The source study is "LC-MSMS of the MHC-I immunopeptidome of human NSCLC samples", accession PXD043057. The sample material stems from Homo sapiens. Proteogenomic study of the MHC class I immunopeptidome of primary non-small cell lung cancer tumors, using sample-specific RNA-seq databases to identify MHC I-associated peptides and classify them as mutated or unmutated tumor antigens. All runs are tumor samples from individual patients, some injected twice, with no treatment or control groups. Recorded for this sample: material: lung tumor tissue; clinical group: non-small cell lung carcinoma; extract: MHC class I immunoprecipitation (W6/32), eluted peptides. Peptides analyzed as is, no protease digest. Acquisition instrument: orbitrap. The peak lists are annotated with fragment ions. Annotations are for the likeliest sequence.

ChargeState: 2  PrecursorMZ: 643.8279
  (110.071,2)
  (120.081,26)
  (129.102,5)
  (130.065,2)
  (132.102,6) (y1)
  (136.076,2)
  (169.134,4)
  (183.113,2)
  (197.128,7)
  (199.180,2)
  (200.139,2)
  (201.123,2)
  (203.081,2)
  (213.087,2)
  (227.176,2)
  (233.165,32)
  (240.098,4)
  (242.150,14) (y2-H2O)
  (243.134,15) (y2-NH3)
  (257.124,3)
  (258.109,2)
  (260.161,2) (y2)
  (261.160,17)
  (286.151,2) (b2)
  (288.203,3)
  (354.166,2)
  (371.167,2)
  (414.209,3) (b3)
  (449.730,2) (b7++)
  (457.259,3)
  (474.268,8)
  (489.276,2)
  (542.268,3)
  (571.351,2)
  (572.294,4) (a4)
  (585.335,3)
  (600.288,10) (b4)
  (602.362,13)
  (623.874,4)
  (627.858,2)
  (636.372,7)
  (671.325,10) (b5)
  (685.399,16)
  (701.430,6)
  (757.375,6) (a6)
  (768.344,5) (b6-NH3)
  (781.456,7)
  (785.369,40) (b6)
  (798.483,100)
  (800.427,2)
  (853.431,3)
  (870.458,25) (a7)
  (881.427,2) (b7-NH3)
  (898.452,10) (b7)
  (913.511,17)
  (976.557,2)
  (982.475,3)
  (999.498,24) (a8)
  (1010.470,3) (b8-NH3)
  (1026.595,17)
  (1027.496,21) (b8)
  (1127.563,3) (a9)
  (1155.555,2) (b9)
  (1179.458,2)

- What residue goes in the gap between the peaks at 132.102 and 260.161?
  Delta = 128.059; match: glutamine (Q) (residue mass 128.059).

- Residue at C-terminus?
  Leucine or isoleucine, i.e. L/I.

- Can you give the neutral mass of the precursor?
  By the relation M = (m/z − 1.00728) × 2, M is 1285.641 Da.

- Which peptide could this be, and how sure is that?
  1) REQWANLEQL, near certain, 99%

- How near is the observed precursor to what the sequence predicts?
  The theoretical value, m/z 643.8280, yields a relative error of -0.2 ppm.

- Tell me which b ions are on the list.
  b2, b3, b4, b5, b6, b7, b8 and b9.

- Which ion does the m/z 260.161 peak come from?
  You are looking at y2 at m/z 260.161, which corresponds to the last 2 residues (QL), charge 1+.